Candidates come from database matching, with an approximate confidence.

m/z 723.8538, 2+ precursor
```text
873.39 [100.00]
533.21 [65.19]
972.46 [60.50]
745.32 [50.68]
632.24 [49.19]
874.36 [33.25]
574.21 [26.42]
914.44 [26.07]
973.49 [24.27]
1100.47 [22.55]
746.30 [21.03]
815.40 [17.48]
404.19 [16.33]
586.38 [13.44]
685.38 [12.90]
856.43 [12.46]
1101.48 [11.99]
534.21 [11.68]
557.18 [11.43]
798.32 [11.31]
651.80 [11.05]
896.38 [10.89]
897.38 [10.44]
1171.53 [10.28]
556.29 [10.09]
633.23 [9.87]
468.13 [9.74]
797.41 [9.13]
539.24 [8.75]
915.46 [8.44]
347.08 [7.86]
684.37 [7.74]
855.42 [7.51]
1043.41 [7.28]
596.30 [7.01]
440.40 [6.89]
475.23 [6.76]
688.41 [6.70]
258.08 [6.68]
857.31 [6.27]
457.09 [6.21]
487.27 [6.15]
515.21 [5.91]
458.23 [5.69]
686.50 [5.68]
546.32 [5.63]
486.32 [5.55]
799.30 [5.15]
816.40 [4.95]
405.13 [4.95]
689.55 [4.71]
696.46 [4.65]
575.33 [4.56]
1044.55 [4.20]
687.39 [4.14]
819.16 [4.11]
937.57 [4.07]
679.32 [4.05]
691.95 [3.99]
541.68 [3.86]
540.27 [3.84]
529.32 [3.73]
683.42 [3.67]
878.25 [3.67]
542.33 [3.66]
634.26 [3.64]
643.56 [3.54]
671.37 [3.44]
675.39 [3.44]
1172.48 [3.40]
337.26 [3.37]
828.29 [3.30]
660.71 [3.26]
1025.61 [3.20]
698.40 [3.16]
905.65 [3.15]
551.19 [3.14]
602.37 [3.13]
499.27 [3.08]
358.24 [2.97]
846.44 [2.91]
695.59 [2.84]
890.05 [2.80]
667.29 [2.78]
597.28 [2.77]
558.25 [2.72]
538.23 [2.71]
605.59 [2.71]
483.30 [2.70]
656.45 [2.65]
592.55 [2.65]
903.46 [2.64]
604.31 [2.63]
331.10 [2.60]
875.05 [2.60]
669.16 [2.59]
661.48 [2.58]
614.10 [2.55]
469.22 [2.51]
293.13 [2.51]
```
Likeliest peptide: unassigned

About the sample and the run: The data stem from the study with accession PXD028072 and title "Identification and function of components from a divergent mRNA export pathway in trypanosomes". Sample organism: Trypanosoma cruzi Dm28c. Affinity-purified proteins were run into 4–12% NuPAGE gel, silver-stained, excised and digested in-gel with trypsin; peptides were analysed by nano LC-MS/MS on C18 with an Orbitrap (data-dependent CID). The sample: strain: Dm28c; treatment: pull-down bait TcSub2. The protease used was trypsin. Data were collected on LTQ Orbitrap XL ETD. Fragment tolerance: 0.5 m/z.